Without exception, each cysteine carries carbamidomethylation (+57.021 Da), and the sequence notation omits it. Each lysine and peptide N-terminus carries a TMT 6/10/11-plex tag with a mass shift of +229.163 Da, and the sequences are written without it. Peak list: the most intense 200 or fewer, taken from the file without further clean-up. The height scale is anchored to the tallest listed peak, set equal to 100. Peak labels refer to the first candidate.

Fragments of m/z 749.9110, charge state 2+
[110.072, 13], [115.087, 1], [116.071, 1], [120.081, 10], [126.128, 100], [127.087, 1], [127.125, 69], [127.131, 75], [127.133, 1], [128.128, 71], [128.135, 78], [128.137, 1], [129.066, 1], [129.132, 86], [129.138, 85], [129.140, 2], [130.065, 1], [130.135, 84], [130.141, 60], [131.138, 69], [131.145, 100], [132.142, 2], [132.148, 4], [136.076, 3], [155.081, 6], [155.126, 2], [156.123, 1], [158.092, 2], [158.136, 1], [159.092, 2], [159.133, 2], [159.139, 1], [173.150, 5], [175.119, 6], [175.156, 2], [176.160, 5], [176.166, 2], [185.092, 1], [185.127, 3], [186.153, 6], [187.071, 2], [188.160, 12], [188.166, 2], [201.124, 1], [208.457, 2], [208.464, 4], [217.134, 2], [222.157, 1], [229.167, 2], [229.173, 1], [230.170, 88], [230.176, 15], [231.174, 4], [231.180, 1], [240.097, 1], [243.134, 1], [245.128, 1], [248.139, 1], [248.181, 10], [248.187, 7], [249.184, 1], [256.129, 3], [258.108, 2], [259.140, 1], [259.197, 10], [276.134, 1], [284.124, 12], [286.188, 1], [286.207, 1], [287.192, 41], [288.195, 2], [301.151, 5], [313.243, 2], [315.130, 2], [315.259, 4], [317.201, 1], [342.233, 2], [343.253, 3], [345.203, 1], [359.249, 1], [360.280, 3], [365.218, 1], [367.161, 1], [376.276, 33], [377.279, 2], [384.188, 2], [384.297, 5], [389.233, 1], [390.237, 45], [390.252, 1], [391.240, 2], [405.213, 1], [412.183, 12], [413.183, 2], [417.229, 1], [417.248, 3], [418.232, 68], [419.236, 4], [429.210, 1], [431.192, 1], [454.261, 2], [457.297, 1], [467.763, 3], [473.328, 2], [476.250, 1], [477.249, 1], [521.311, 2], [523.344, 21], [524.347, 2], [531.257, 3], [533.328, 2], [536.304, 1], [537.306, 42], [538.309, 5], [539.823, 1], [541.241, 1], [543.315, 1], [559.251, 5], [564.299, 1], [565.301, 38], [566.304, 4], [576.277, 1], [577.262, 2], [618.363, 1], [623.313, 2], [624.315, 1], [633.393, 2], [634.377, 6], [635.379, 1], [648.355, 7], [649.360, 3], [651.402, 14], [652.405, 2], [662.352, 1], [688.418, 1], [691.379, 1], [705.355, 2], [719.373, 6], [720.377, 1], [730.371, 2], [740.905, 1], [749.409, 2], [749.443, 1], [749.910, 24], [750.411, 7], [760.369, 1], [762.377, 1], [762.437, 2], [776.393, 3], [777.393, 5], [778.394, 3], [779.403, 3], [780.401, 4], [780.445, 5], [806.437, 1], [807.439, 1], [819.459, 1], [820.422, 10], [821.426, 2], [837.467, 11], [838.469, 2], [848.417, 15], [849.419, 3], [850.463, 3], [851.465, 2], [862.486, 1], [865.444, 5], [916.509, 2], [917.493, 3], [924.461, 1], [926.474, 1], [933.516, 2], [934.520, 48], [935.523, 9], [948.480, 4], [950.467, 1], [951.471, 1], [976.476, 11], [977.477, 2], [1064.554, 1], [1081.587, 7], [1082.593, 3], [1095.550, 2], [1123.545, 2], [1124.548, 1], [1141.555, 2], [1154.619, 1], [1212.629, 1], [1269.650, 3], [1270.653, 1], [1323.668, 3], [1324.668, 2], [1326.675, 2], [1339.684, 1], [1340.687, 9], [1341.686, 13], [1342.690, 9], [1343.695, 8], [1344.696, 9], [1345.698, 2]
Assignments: 376.276 is y1 +K, 523.344 is y2 +F, 651.402 is y3 +Q, 780.445 is y4 +E, 837.467 is y5 +G, 934.520 is y6 +P, 467.763 is y6(2+), 1081.587 is y7 +F, 1212.629 is y8 +M, 287.192 is b1 +G, 418.232 is b2 +M, 565.301 is b3 +F, 662.352 is b4 +P, 719.373 is b5 +G, 848.417 is b6 +E, 976.476 is b7 +Q, 1123.545 is b8 +F, 359.249 is y1-NH3, 633.393 is y3-H2O, 634.377 is y3-NH3, 762.437 is y4-H2O, 819.459 is y5-H2O, 916.509 is y6-H2O, 917.493 is y6-NH3, 1064.554 is y7-NH3, 259.197 is a1, 390.237 is a2, 537.306 is a3, 691.379 is a5, 820.422 is a6, 948.480 is a7, 1095.550 is a8, 740.905 is parent-H2O(2+), 749.910 is parent(2+), 127.087 is internal-PG-CO, 155.081 is internal-PG, 187.071 is internal-GE, 217.134 is internal-FP-CO, 240.097 is internal-EQ-H2O, 245.128 is internal-FP, 248.139 is internal-QF-CO, 258.108 is internal-EQ, 276.134 is internal-QF, 284.124 is internal-PGE, 315.130 is internal-GEQ, 412.183 is internal-PGEQ, 431.192 is internal-FPGE, 559.251 is internal-PGEQF, 120.081 is imm F, 230.170 is cleaved tag, 126.128 is tag reporter, 127.125 is tag reporter, 127.131 is tag reporter, 127.133 is tag reporter, 128.128 is tag reporter, 128.135 is tag reporter, 128.137 is tag reporter, 129.132 is tag reporter, 129.138 is tag reporter, 129.140 is tag reporter, 130.135 is tag reporter, 130.141 is tag reporter, 131.138 is tag reporter, 131.145 is tag reporter, 132.142 is tag reporter M+1, 132.148 is tag reporter M+1, 231.174 is cleaved tag M+1, 288.195 is b1 M+1, 377.279 is y1 M+1, 391.240 is a2 M+1, 413.183 is internal-PGEQ M+1, 419.236 is b2 M+1, 524.347 is y2 M+1, 538.309 is a3 M+1, 566.304 is b3 M+1, 635.379 is y3-NH3 M+1, 652.405 is y3 M+1, 720.377 is b5 M+1, 750.411 is parent(2+) M+1, 821.426 is a6 M+1, 838.469 is y5 M+1, 849.419 is b6 M+1, 935.523 is y6 M+1, 977.477 is b7 M+1, 1082.593 is y7 M+1, 1124.548 is b8 M+1
Rank 1: GMFPGEQFK [firm, 99%]
Elemental formula: C64[13C]8H109N13[15N]2O17S | Calculated monoisotopic mass: 1497.8056 Da | Precursor error: +1.3 ppm | Protein match: 1-acyl-sn-glycerol-3-phosphate acyltransferase gamma (AGPAT3, Q9NRZ7) | Protein's organism: Homo sapiens | Observed mass: 1497.807 Da

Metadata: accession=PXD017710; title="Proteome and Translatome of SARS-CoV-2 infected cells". Organism of origin: Homo sapiens. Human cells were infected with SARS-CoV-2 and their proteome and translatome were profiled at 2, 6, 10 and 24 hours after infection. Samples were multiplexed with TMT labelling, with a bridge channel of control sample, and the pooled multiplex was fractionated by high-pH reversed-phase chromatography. Sample conditions: run type: fraction series; material: cells; fraction: 6. The sample was digested using trypsin. Note that the data were acquired on Q Exactive HF with HCD fragmentation.